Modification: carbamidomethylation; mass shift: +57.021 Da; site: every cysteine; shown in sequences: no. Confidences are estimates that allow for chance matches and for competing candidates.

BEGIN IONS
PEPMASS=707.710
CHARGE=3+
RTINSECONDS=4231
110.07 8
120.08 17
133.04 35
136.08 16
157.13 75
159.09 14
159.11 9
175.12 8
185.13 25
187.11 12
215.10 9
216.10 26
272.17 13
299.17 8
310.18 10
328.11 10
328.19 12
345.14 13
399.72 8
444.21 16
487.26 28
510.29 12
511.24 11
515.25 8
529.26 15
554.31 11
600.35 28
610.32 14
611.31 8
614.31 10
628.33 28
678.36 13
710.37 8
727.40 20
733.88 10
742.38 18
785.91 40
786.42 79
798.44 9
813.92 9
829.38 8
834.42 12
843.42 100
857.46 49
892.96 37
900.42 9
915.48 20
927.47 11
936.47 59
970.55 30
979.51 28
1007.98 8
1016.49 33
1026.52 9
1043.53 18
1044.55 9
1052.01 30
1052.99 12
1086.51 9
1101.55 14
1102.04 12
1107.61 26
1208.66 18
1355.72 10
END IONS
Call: VPVVLGSPDDVQEYISIYK (prob. 0.90)
Molecular formula: C98H153N21O31 | Share of listed intensity explained: 9% | Bond coverage: 5 of 18 | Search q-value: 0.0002 | Measured neutral mass: 2120.108 Da
Marked peaks: 136.08 [immonium Y] | 310.18 [y2] | 510.29 [y4] | 915.48 [y7] | 979.51 [b10] | 1026.52 [y8-NH3] | 1043.53 [y8]
Further peaks fit a co-eluting peptide: AINTEVVACSVDSQFTHLAWINTPR, charge 4, m/z 708.10; its peaks: 175.12 [y1] | 185.13 [b2] | 272.17 [y2] | 299.17 [b3] | 487.26 [y4] | 529.26 [b5] | 600.35 [y5] | 628.33 [b6] | 727.40 [b7] | 786.42 [y6] | 798.44 [b8] | 857.46 [y7] | 970.55 [y8] | 1107.61 [y9] | 1208.66 [y10] | 1355.72 [y11]

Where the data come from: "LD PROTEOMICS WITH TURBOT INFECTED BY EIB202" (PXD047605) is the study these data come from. The sample analysed here came from Scophthalmus maximus. Experimental condition: material: liver lipid droplets; time: 48 hours post-injection; treatment: PBS injection (control). For digestion, trypsin was used. Tandem mass spectra were obtained on Q Exactive HF by means of HCD fragmentation.